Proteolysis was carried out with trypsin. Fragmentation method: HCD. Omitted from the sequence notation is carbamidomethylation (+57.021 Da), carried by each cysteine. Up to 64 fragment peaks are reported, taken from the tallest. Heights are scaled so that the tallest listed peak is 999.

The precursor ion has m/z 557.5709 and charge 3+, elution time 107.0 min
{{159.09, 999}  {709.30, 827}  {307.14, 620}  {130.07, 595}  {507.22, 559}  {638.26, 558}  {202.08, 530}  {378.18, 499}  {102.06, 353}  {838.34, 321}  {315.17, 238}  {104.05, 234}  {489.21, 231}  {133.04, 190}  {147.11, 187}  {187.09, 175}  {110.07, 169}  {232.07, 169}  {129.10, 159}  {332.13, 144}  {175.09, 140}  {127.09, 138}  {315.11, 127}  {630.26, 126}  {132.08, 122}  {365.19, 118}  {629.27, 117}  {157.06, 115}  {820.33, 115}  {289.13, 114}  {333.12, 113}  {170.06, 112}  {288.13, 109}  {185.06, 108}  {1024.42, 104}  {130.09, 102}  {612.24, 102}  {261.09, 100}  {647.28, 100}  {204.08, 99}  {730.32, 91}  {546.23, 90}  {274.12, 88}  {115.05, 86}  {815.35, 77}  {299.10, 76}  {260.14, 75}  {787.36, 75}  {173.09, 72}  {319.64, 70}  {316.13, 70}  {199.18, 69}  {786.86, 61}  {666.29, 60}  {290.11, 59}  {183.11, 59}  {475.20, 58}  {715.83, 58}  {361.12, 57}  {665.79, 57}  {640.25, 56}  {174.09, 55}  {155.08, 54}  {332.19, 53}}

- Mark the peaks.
  102.06 imm E
104.05 imm M
129.10 y1-H2O
130.09 y1-NH3
133.04 imm C(cam)
147.11 y1
155.08 int(AT-H2O)
159.09 imm W
173.09 int(AT)
174.09 a2
185.06 b2-NH3
202.08 b2
204.08 int(CA-CO)
232.07 int(CA)
260.14 int(TW-CO)
261.09 int(ME)
274.12 int(LC)
288.13 int(TW)
289.13 y2-H2O
290.11 y2-NH3
307.14 y2
315.11 int(CAT-H2O)
315.17 b3
316.13 int(WE)
319.64 y5 2+
332.13 int(EAM)
333.12 int(CAT)
361.12 int(EAC)
378.18 y3
475.20 b4
489.21 y4-H2O
507.22 y4
546.23 b5
629.27 b6-H2O
630.26 b6-NH3
638.26 y5
647.28 b6
709.30 y6
815.35 b7-H2O
820.33 y7-H2O
838.34 y7
1024.42 y8

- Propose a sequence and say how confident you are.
    SNLCATWEAMEACK - confident, 99%

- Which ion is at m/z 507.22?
  m/z 507.22 is identified as y4, representing the last 4 residues (EACK), charge 1+.

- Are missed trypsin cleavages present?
  Zero missed sites.

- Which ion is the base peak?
  The peak at m/z 159.09 is imm W: the immonium ion of tryptophan.